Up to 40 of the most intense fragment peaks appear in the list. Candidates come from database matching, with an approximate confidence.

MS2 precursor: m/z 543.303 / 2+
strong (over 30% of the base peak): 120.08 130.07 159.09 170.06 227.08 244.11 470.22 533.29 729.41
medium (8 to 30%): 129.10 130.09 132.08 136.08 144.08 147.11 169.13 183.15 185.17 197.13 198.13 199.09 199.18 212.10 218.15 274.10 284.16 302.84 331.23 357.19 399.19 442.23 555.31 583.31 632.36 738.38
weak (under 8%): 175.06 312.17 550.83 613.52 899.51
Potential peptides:
1. WGLPVSDAIK: 0.99
Modified residues: none
Calculated monoisotopic mass: 1084.5917 Da
Explained intensity: 49%
Taxon: Proteus mirabilis
Order not shown by the fragments: S6-D7, A8-I9
Marked peaks:
129.10: y1-H2O
130.09: y1-NH3
147.11: y1
159.09: W immonium
244.11: b2
274.10: SDA internal
284.16: PVS internal
331.23: y3
357.19: b3
399.19: PVSD internal
470.22: PVSDA internal
533.29: y5
583.31: PVSDAI internal
632.36: y6
729.41: y7
899.51: y9

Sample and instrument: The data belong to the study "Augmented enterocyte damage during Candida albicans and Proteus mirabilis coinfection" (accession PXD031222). Species in the dataset: Candida albicans and Proteus mirabilis HI4320. Sample conditions: strain: HI4320; medium: KBM cell culture medium; treatment: none (unconditioned medium); time: 5 h. Protease used: trypsin. The spectra were recorded on Q Exactive HF.